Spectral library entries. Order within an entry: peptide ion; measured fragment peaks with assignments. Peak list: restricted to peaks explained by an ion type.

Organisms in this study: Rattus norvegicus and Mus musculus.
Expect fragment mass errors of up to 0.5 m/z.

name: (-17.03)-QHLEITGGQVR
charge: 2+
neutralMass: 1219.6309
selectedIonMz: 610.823
mz_array: [249.0,617.3,221.2,491.2,859.4,730.4,972.5,362.2,860.4,731.4,459.2,516.3,973.5,492.1,175.1,334.2,618.2,604.3,345.1]
intensity_array: [100,96,81,78,73,72,67,63,36,27,27,25,21,20,18,16,13,13,12]
annotation: ["b2","y6","a2","b4","y8","y7","y9","b3","y8 isotope","y7 isotope","y4","y5","y9 isotope","b4 isotope","y1","a3","y6 isotope","b5","b3-17"]
Estimated probability: 0.99